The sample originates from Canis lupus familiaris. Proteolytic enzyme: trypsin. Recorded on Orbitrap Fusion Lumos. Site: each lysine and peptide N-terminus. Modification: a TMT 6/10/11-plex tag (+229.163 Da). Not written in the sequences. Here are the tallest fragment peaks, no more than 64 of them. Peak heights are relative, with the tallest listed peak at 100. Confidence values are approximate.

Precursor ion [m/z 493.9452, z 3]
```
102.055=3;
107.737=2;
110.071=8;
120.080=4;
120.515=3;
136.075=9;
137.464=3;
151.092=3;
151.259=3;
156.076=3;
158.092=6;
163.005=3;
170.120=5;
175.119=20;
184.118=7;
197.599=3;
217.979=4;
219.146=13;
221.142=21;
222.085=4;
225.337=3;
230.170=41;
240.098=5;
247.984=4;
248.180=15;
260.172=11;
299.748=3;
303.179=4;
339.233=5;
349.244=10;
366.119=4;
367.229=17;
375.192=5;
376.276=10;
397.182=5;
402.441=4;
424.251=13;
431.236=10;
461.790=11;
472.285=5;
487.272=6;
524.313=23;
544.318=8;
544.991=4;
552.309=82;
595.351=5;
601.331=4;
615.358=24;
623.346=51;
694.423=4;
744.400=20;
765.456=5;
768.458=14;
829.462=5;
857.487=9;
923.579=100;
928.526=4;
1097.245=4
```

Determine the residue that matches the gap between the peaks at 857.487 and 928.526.
gap=71.039; residue=alanine (A); residue mass=71.037

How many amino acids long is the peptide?
11 residues.

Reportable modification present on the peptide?
The answer is no.

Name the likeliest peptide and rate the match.
HGQALEALQQR
Estimated probability: 0.99
Close rivals: none

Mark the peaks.
552.31 -> b3 | 623.35 -> b4 | 230.17 -> tag ion | 615.36 -> y5 | 524.31 -> a3 | 744.40 -> y6 | 175.12 -> y1 | 367.23 -> b1 | 424.25 -> b2 | 431.24 -> y3 | 857.49 -> y7 | 110.07 -> imm. H | 544.32 -> y4 | 184.12 -> b1^2+ | 158.09 -> y1-17 | 339.23 -> a1 | 595.35 -> a4 | 928.53 -> y8 | 303.18 -> y2 | 102.06 -> imm. E

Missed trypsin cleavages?
Zero.

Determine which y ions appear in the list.
y1, y2, y3, y4, y5, y6, y7 and y8.

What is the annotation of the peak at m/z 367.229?
Ion: b1. m/z: 367.229. Corresponds to the first residue (H), charge 1+.

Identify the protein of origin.
Pericentrin (PCNT, A0A8C0TBB4), residues 1760 to 1770.